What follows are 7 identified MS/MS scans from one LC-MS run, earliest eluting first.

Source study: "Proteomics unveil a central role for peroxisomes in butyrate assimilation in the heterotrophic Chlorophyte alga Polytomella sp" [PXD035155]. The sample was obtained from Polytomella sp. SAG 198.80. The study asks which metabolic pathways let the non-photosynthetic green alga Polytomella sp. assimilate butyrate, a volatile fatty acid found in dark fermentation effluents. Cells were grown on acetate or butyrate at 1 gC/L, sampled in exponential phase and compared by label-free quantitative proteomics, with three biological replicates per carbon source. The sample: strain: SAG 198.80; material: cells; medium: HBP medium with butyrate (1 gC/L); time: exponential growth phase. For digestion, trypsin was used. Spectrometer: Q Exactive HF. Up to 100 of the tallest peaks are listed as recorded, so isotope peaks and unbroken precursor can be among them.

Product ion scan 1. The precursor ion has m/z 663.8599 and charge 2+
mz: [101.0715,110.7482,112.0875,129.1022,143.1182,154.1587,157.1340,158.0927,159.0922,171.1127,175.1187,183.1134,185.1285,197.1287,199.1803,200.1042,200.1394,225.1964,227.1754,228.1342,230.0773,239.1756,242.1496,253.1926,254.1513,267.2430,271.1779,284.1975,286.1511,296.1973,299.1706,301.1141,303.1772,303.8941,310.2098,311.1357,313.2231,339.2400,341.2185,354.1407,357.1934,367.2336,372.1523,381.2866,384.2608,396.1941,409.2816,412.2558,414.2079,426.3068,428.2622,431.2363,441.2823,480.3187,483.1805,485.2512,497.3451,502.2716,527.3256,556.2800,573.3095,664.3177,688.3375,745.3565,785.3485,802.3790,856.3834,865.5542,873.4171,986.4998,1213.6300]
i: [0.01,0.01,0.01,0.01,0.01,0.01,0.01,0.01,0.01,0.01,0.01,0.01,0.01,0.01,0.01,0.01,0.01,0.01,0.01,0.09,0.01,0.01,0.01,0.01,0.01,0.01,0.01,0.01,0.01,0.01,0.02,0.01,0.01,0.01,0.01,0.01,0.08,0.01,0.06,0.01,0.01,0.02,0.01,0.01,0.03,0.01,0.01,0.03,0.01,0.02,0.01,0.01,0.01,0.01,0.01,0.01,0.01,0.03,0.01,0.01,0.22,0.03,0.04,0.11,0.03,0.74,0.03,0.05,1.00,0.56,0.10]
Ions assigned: immonium Q (101.0715), immonium R-17 (112.0875), a2 (143.1182), int. LA-28 (157.1340), y1-17 (158.0927), b2 (171.1127), y1 (175.1187), int. LA (185.1285), int. LL-28 (199.1803), int. AQ (200.1042), a3 (200.1394), int. LL (227.1754), b3 (228.1342), int. GGD (230.0773), int. LAG (242.1496), int. GLL (284.1975), y2-17 (286.1511), int. LAGG (299.1706), int. AGGD (301.1141), y2 (303.1772), a4 (313.2231), b4 (341.2185), y3-17 (414.2079), y3 (431.2363), y4-17 (485.2512), y4 (502.2716), y5-17 (556.2800), y5 (573.3095), y6 (688.3375), y7 (745.3565), y8-17 (785.3485), y8 (802.3790), y9-17 (856.3834), y9 (873.4171), y10 (986.4998), y13 (1213.6300)
Suggested sequence: IGGLLAGGDAAQQR (prob. 0.99)
Protein: 3-hydroxyacyl-CoA dehydrogenase (PPAR00522_LOCUS4198, A0A7S0UTE4)
Order not fixed by the main ion series: none

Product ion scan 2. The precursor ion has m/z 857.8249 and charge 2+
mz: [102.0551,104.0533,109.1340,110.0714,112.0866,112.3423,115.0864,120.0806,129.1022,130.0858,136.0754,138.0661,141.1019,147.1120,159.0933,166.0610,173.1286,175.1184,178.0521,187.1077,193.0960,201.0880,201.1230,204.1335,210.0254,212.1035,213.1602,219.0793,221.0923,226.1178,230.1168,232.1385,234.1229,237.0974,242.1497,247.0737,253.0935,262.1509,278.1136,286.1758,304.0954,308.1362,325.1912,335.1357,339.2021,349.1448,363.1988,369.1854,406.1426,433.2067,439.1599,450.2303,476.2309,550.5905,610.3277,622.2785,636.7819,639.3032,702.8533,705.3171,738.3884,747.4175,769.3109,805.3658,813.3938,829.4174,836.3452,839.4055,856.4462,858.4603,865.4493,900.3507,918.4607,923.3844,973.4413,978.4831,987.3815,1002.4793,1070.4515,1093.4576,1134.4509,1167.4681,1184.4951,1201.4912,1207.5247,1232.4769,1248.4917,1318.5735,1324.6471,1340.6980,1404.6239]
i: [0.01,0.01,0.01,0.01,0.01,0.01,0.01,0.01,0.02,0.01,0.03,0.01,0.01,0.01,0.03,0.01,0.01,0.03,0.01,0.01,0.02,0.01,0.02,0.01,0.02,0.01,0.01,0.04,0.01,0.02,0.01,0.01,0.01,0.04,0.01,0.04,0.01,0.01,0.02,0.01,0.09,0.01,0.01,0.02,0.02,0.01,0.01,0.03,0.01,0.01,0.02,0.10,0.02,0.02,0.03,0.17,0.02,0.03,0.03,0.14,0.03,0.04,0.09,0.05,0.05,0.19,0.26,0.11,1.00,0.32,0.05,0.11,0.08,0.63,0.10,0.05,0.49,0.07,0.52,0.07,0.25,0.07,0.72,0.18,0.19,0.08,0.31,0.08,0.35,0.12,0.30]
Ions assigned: immonium M (104.0533), immonium R-17 (112.0866), immonium F (120.0806), immonium Y (136.0754), y1 (175.1184), a2 (219.0793), b2 (247.0737), y2 (262.1509), b3 (304.0954), int. GYN (335.1357), y3 (363.1988), y4-17 (433.2067), y4 (450.2303), y6 (622.2785), y7-64 (705.3171), y7 (769.3109), y8 (900.3507), y9-64 (923.3844), y9 (987.3815), y10-64 (1070.4515), y10 (1134.4509), y11-64 (1184.4951), y11 (1248.4917)
Suggested sequence: DMGYNFSMM[Oxidation]GDSTSR (prob. 0.98)
Protein: H(+)-transporting two-sector ATPase (PPAR00522_LOCUS7494, A0A6U0VAK8)
Order not fixed by the main ion series: D1-M2, G10-D11

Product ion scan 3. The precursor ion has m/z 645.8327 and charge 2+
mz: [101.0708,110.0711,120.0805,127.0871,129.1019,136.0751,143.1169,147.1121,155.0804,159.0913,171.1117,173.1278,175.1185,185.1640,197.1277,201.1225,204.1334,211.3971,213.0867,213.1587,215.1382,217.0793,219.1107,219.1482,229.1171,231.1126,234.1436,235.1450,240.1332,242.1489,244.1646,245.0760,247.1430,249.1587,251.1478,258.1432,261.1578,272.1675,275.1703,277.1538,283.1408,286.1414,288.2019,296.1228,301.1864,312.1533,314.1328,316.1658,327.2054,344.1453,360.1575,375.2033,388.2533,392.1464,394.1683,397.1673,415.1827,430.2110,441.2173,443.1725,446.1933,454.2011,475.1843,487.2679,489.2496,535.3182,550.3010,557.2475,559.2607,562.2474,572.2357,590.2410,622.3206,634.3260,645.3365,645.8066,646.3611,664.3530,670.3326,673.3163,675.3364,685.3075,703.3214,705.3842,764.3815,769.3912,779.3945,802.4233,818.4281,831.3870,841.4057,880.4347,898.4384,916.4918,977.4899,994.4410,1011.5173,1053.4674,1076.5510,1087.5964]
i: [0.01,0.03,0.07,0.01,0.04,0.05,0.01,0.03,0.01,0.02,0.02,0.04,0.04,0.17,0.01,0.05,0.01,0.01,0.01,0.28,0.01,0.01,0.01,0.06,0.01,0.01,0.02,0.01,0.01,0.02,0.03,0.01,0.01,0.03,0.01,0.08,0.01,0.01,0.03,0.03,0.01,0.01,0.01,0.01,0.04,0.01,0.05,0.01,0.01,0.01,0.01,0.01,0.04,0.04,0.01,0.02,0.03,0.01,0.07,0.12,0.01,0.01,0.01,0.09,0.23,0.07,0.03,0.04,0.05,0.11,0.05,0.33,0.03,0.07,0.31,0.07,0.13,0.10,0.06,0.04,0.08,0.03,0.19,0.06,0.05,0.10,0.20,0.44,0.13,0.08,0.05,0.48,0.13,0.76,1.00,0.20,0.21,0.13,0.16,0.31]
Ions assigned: immonium Q (101.0708), immonium F (120.0805), y1-18 (129.1019), y1 (147.1121), immonium W (159.0913), a2 (219.1482), y2 (244.1646), b2 (247.1430), y3 (301.1864), b3 (375.2033), y4 (487.2679), b4 (489.2496), y5 (634.3260), y6 (705.3842), y7 (802.4233)
Suggested sequence: FVQNPAFWGPK (prob. 0.90)
Protein: tRNA (guanine(26)-N(2))-dimethyltransferase (PPAR00522_LOCUS9927, A0A7S0UWQ1)
Order not fixed by the main ion series: F1-V2

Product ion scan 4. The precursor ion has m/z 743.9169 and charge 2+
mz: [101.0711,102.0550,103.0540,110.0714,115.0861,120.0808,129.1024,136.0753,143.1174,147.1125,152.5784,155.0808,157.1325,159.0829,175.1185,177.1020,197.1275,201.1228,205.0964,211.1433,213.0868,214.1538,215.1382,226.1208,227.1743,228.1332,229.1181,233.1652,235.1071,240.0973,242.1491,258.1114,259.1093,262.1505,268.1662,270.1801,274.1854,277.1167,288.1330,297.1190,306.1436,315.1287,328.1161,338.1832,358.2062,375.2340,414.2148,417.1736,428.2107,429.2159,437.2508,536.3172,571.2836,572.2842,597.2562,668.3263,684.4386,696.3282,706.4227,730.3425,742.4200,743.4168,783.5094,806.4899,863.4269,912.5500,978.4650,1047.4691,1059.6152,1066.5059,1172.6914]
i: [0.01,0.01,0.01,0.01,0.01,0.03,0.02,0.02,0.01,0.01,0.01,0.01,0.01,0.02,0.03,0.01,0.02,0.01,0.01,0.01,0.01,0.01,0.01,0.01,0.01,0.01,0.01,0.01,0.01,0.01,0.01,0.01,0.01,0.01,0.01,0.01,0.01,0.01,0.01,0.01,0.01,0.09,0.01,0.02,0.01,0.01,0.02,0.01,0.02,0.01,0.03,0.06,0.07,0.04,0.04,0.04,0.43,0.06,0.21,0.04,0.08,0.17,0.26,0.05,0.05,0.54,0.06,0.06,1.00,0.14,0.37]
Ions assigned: immonium Q (101.0711), immonium E (102.0550), immonium F (120.0808), y1 (175.1185), int. VP (197.1275), int. LS (201.1228), int. QL-28 (214.1538), int. LL (227.1743), int. EV (229.1181), int. QL (242.1491), int. FE-18 (259.1093), y2 (262.1505), int. FE (277.1167), b3-18 (297.1190), b3 (315.1287), y3-17 (358.2062), y3 (375.2340), b4 (428.2107), b4 isotope (429.2159), y6 (684.4386), y7 (783.5094), y8 (912.5500), y9 (1059.6152), y10 (1172.6914)
Suggested sequence: GEQLFEVPVLLSR (prob. 0.99)
Order not fixed by the main ion series: G1-Q3, P8-L10

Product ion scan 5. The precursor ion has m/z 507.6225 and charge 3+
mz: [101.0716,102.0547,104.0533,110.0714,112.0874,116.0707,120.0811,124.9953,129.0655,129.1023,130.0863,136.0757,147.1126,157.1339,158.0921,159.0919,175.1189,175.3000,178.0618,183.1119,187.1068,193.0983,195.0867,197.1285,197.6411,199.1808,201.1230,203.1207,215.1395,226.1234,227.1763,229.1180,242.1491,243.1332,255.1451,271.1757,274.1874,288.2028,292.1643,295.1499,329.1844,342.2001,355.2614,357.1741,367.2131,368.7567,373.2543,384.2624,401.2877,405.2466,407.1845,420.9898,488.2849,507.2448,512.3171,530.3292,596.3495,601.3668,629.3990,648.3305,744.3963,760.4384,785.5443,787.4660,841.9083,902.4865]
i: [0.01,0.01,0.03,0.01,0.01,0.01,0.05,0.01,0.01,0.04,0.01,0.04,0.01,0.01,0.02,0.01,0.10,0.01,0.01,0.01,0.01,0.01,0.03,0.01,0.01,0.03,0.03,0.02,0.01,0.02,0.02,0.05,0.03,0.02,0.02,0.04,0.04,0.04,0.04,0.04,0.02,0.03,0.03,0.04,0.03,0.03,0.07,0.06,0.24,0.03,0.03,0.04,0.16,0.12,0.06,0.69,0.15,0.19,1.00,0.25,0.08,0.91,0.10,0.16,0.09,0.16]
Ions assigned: immonium Q (101.0716), immonium E (102.0547), immonium M (104.0533), immonium R-17 (112.0874), immonium Y (136.0757), y1-17 (158.0921), y1 (175.1189), int. LL-28 (199.1808), int. DI-28 (201.1230), int. EL-28 (215.1395), int. LL (227.1763), int. DI (229.1180), int. LQ (242.1491), int. EL (243.1332), y2-17 (271.1757), y2 (288.2028), b2 (292.1643), int. VEL (342.2001), int. LQD (357.1741), y3-17 (384.2624), y3 (401.2877), b3 (405.2466), y4-18 (512.3171), y4 (530.3292), y5 (629.3990), b5 (648.3305), b6-17 (744.3963), y6 (760.4384)
Suggested sequence: YKLQDIMVELLR (prob. 0.99)
Protein: Nitroreductase domain-containing protein (PPAR00522_LOCUS6584, A0A7S0UZA5)
Order not fixed by the main ion series: Y1-K2, Q4-D5

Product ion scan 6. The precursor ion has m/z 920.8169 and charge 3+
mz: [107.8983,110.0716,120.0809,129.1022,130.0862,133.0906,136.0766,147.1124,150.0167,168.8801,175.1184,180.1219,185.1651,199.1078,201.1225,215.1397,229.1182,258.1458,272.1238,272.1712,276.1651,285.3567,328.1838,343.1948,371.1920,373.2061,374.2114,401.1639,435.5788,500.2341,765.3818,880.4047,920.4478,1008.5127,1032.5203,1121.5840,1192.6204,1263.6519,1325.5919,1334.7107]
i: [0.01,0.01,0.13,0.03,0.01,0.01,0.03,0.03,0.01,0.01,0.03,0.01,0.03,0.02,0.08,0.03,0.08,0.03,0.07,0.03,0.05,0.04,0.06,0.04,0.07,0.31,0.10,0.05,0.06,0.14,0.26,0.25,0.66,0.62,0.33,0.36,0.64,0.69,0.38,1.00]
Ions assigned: immonium F (120.0809), y1 (175.1184), a2 (201.1225), b2 (229.1182), int. VDG (272.1238), y2 (276.1651), b3 (328.1838), int. KDV (343.1948), int. VDGV (371.1920), b5 (500.2341), y6 (765.3818), y7 (880.4047), y8 (1008.5127), y9 (1121.5840), y10 (1192.6204), y11 (1263.6519), y12 (1334.7107)
Suggested sequence: DLVDGVVLVDNSSIAAAIKDVFNETR (prob. 0.90)
Protein: Threonine dehydratase (PPAR00522_LOCUS15171, A0A7S0YKJ5)
Order not fixed by the main ion series: D1-L2, D4-G5, V6-I14, V21-E24

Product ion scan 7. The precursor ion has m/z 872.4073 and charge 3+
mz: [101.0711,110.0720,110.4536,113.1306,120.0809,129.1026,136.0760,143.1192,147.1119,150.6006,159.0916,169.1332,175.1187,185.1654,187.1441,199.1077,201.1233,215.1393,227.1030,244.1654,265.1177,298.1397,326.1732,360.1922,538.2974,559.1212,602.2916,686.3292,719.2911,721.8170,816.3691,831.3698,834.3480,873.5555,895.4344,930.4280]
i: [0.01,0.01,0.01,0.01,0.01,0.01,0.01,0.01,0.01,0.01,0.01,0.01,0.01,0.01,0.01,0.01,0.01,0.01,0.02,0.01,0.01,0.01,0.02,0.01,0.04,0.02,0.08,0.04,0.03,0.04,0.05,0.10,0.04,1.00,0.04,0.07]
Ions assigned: immonium Q (101.0711), y1-18 (129.1026), y1 (147.1119), immonium W (159.0916), int. PE-28 (199.1077), a2 (201.1233), int. PE (227.1030), y2 (244.1654), int. PEA (298.1397), b3 (326.1732), y5-64 (538.2974), y5 (602.2916), int. PEVMMM (719.2911), y12^2 (721.8170), b7 (816.3691), y7 (831.3698)
Suggested sequence: DLPEVMMMLIPEAWQNDPNM[Oxidation]PK (prob. 0.90)
Order not fixed by the main ion series: D1-P3, E4-M7, M8-I10, P11-Q15, N16-D17, P18-M20